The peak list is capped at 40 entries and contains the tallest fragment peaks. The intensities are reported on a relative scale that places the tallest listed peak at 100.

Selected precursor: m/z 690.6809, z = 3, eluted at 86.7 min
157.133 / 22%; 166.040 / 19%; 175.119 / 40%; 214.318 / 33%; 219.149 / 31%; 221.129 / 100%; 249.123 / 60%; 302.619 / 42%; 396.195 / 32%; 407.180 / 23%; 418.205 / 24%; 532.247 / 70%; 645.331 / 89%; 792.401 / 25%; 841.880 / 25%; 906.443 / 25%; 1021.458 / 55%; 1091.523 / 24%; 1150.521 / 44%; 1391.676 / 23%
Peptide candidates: {"TFFVALAAVEDNFLNQDR": 0.99}
Modified residues: none
Chemical formula: C94H140N24O29
Mass error: -0.5 ppm
Backbone bonds with an ion: 9 of 17
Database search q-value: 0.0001
Protein match: PCI domain-containing protein (ASPBRDRAFT_190948, A0A1L9V1I8)
Position in protein: 362-379
Taxon: Aspergillus brasiliensis
Neutral mass: 2069.021 Da
Peak identities:
m/z 175.119: y1
m/z 221.129: a2
m/z 249.123: b2
m/z 396.195: b3
m/z 418.205: y3
m/z 532.247: y4
m/z 645.331: y5
m/z 792.401: y6
m/z 906.443: y7
m/z 1150.521: y9

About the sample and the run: Source species: Aspergillus brasiliensis CBS 101740. Experimental condition: strain: CBS 101740; material: conidia; treatment: pulsed light; dose: 1.24 J/cm2. The digest was prepared with trypsin. What were the spectra measured on? Q Exactive HF.